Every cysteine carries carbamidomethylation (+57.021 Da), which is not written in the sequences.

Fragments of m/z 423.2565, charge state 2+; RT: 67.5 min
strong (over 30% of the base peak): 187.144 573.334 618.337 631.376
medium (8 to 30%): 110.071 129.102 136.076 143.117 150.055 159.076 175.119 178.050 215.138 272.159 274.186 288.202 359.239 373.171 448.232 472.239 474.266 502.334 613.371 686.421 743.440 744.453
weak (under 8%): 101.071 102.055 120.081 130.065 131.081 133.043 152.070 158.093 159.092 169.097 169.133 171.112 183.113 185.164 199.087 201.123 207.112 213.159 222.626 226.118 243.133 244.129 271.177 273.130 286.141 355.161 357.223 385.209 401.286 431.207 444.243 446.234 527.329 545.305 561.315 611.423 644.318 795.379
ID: TLETILR
Confidence: 98%
Could also be: none found
Mods: none
Molecular formula: C37H68N10O12
Precursor error: -4.0 ppm
Cleavages seen: 6 of 6
Precursor neutral mass: 844.498 Da
Identified fragments:
E immonium: 102.06
y1-NH3: 158.09
y1: 175.12
a2: 187.14
b2: 215.14
int LE: 243.13
y2-NH3: 271.18
y2: 288.20
y3: 401.29
y4: 502.33
y5-H2O: 613.37
y5: 631.38
y6: 744.45
Probably mixed in: TGIVDLAR/2 at m/z 422.75, with b2 159.08, b3 272.16, y3 359.24, y4 474.27, y5 573.33, y6 686.42, y7 743.44

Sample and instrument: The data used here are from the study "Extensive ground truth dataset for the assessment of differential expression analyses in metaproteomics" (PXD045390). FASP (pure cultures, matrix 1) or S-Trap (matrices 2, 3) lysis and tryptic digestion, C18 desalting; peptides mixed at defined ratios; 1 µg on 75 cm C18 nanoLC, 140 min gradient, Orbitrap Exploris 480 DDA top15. Protein cleavage by trypsin. Fragmentation was carried out by HCD, with Orbitrap Exploris 480 as the instrument.